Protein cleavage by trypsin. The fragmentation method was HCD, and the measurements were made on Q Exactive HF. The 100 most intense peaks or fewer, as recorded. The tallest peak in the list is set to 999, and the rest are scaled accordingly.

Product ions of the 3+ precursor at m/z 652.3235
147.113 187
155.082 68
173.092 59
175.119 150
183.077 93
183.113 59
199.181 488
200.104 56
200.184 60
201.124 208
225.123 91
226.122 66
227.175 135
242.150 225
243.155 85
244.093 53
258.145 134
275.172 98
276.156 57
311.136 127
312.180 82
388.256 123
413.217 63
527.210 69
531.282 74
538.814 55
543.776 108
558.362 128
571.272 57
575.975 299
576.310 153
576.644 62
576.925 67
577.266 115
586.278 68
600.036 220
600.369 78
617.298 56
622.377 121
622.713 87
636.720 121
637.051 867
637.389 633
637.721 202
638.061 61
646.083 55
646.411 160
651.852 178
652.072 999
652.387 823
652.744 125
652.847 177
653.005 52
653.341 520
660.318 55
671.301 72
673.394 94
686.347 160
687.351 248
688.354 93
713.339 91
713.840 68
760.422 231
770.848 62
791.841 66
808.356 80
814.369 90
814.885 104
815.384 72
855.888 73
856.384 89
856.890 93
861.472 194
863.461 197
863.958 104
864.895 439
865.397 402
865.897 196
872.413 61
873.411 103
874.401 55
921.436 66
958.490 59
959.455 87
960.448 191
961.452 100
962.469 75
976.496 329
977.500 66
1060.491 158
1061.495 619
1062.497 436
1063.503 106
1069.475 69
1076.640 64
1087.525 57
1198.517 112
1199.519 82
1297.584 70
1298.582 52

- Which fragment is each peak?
  y1+ +K (147.11), y2+ +E (276.16), y3+ +H (413.22), y5+ +EE (671.30), y6+ +H (808.36), y8+ +NF (1069.48), y9+ +E (1198.52), y10+ +V (1297.58), y11++ +K (713.34), y12++ +D (770.85), y13++ +S (814.37), y14++ +T (864.90), y15++ +I (921.44), b2+ +LI (227.18), y2-H2O+ (258.15), y14-H2O++ (855.89), y14-NH3++ (856.38), a2+ (199.18), a2+ 13C (200.18), y11++ 13C (713.84), y14-NH3++ 13C (856.89), y14++ 13C (865.40), y14++ 13C2 (865.90), y9+ 13C (1199.52), y10+ 13C (1298.58)

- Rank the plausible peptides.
  LITSDKVENFHEEHEK, very strong

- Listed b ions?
  b2.